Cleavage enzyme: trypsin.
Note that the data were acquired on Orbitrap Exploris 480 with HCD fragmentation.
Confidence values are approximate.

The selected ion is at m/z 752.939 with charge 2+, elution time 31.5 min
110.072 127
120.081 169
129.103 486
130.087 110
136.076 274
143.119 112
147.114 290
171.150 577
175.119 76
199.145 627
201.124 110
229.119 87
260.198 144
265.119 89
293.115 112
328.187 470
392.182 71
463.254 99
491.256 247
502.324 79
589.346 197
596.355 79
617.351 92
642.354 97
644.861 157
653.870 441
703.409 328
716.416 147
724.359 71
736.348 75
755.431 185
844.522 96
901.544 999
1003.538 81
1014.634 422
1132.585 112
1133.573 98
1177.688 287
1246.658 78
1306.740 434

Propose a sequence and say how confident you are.
VVEYIGKVDELLK
Probability correct: 99%
Other candidates: none close

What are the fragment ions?
147.11 y1 +K
260.20 y2 +L
502.32 y4 +EL
617.35 y5 +D
716.42 y6 +V
844.52 y7 +K
901.54 y8 +G
1014.63 y9 +I
1177.69 y10 +Y
589.35 y10++
1306.74 y11 +E
653.87 y11++
703.41 y12++ +V
199.15 b2 +VV
328.19 b3 +E
491.26 b4 +Y
1003.54 b9
1132.59 b10 +E
129.10 y1-H2O
130.09 y1-NH3
644.86 y11-H2O++
171.15 a2
463.25 a4
201.12 internal-VE-CO
229.12 internal-VE
265.12 internal-EY-CO
293.12 internal-EY
392.18 internal-VEY
136.08 Y immonium

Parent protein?
Uncharacterized protein (C3Y92_17685, A0A4P6HQB5, Solidesulfovibrio carbinolicus), residues 163 to 175.

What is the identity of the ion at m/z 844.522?
The identity of the m/z 844.522 peak is y7: the last 7 residues (KVDELLK), charge 1+.

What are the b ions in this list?
b2, b3, b4, b9 and b10.